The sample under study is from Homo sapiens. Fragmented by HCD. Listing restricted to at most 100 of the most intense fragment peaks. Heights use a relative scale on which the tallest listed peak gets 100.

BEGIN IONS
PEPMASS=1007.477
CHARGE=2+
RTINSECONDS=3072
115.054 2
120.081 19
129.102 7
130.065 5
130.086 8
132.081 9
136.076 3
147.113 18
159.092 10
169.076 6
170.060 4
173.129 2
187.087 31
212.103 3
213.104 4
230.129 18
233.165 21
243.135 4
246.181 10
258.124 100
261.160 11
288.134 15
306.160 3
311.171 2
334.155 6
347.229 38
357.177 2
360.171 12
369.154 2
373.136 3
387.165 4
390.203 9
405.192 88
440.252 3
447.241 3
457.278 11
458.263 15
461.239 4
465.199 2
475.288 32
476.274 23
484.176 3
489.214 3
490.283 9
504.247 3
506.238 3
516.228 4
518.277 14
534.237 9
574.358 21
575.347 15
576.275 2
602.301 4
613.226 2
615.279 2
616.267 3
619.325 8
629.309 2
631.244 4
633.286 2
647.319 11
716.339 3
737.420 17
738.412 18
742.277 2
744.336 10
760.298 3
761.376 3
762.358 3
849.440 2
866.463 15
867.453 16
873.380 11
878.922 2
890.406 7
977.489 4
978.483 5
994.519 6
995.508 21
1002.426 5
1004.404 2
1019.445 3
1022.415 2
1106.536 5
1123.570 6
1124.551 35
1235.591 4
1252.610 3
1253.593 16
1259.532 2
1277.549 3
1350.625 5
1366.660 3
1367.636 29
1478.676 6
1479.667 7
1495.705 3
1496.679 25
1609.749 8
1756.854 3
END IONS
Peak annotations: 120.081: imm F | 129.102: y1-H2O | 130.086: y1-NH3 | 136.076: imm Y | 147.113: y1 | 159.092: imm W | 230.129: a2 | 233.165: int(FI-CO) | 243.135: int(IE) | 246.181: y2 | 258.124: b2 | 261.160: int(FI) | 306.160: int(WF-CO) | 334.155: int(WF) | 347.229: y3 | 357.177: int(IEN) | 373.136: int(ENE) | 390.203: int(FIE) | 405.192: b3 | 447.241: int(WFI) | 457.278: y4-H2O | 458.263: y4-NH3 | 475.288: y4 | 490.283: a4 | 504.247: int(FIEN) | 518.277: b4 | 574.358: y5 | 619.325: a5 | 629.309: b5-H2O | 647.319: b5 | 737.420: y6 | 744.336: b6-NH3 | 849.440: y7-NH3 | 866.463: y7 | 873.380: b7-NH3 | 878.922: y14^2 | 890.406: b7 | 977.489: y8-H2O | 978.483: y8-NH3 | 995.508: y8 | 1002.426: b8-NH3 | 1019.445: b8 | 1106.536: y9-H2O | 1124.551: y9 | 1235.591: y10-H2O | 1253.593: y10 | 1259.532: b10-H2O | 1367.636: y11 | 1478.676: y12-H2O | 1479.667: y12-H2O iso1 | 1496.679: y12 | 1609.749: y13
Candidate: AWFIENEEQ[+0.9840]EYVQTVK
Match confidence: 98%
Calculated mass: 2012.9367 Da | Intensity explained: 73% | Source protein: Annexin A1 (ANXA1, P04083) | Organism: Homo sapiens | Measured neutral mass: 2012.939 Da